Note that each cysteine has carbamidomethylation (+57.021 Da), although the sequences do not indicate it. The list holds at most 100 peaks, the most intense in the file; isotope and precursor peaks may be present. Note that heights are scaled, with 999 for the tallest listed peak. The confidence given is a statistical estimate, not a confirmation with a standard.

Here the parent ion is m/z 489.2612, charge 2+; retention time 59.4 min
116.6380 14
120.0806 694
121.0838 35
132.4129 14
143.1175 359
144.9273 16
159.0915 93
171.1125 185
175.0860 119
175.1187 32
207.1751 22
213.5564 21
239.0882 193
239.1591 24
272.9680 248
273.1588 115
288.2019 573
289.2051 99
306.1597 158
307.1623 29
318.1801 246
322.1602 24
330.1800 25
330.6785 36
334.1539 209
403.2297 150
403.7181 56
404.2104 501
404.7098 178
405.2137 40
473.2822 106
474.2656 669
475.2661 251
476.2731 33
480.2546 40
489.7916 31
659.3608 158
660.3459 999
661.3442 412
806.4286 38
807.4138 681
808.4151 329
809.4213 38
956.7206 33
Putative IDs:
- GLFWAN[+0.9840]LR (prob. 0.70)
- GLFWAN[+0.9840]IR (prob. 0.30)
I/L variants: identical fragment masses.
Measured neutral mass: 976.508 Da
Assigned peaks, taking the likeliest candidate: immonium F (120.08), immonium F iso1 (121.08), a(2)+ (143.12), immonium W (159.09), b(2)+ (171.11), y(1)+ (175.12), y(2)+ (288.20), y(2)+ iso1 (289.21), int. FW-CO (306.16), int. FW-CO iso1 (307.16), b(3)+ (318.18), y(5)-NH3++ (322.16), y(5)++ (330.68), int. FW (334.15), y(3)+ (403.23), y(6)++ (404.21), y(6)++ iso1 (404.71), y(6)++ iso2 (405.21), y(4)+ (474.27), y(4)+ iso1 (475.27), y(4)+ iso2 (476.27), parent-H2O++ (480.25), y(5)+ (660.35), y(5)+ iso1 (661.34), y(6)+ (807.41), y(6)+ iso1 (808.42), y(6)+ iso2 (809.42)

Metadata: Material from Homo sapiens was analysed. Cleavage enzyme: trypsin. The peptide ions were fragmented by HCD.